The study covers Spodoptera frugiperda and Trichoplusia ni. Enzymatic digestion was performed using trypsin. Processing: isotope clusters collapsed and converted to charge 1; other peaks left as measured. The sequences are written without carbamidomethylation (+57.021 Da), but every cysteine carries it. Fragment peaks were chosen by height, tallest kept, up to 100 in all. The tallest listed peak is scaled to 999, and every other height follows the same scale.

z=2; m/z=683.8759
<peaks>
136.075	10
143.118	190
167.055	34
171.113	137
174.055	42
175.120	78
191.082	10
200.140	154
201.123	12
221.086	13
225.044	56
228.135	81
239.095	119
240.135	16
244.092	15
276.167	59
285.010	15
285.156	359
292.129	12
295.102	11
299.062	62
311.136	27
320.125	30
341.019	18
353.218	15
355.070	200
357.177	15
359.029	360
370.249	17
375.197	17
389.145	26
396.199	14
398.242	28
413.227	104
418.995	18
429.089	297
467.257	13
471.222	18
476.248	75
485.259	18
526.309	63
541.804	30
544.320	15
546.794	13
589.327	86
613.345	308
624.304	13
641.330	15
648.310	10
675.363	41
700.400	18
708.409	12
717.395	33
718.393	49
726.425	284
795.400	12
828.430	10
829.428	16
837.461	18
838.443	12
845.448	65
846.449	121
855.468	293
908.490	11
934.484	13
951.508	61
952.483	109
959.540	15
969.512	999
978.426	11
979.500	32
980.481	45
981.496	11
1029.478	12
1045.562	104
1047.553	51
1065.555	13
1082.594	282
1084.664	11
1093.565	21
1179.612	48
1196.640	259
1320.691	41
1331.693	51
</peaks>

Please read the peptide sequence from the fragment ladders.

The precursor at m/z 683.8759, charge 2+, has a neutral mass of 1365.737 Da.

The y series is read from the C-terminus and starts from water plus a proton (19.018):
y1 175.120: +156.102 = R
y2 276.167: +101.047 = T
y3 413.227: +137.060 = H
y4 526.309: +113.082 = L/I
y5 613.345: +87.036 = S
y6 726.425: +113.080 = L/I
y7 855.468: +129.043 = E
y8 969.512: +114.044 = N
y9 1082.594: +113.082 = L/I
y10 1196.640: +114.046 = N
From the end of the y ladder to the whole peptide (MH+): 170.10 = tentatively A + V, or G + L/I, order unknown

b fragments, read from the N-terminus, starting with one proton (1.007):
b2 171.113: +170.106 = tentatively A + V, or G + L/I, order unknown
b3 285.156: +114.043 = N
b4 398.242: +113.086 = L/I
b6 641.330: +243.088 = tentatively D + Q, or E + N, or G + W, order unknown

These singly charged ions give only part of the sequence: {170.106}NLNELSLHTR. Each L may be isoleucine.

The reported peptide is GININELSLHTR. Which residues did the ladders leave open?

170.106 Da is GI, whose residues add up to 170.106.
Its calculated mass is 1365.736 Da, and the precursor gives 1365.737.

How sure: very high, 99%
Labelled peaks: 969.51: y8 | 285.16: b3 | 613.35: y5 | 855.47: y7 | 726.43: y6 | 1082.59: y9 | 1196.64: y10 | 143.12: a2 | 200.14: internal-IN-CO | 171.11: b2 | 952.48: y8-NH3 | 413.23: y3 | 228.14: internal-IN | 175.12: y1 | 476.25: y8-H2O²⁺ | 526.31: y4 | 951.51: y8-H2O | 276.17: y2 | 1179.61: y10-NH3 | 675.36: precursor-NH3²⁺ | 541.80: y9²⁺ | 398.24: b4 | 471.22: internal-NINE | 485.26: y8²⁺ | 837.46: y7-H2O | 370.25: a4 | 244.09: internal-NE | 641.33: b6 | 357.18: internal-INE | 396.20: y3-NH3 | 624.30: b6-NH3 | 708.41: y6-H2O | 838.44: y7-NH3 | 201.12: internal-LS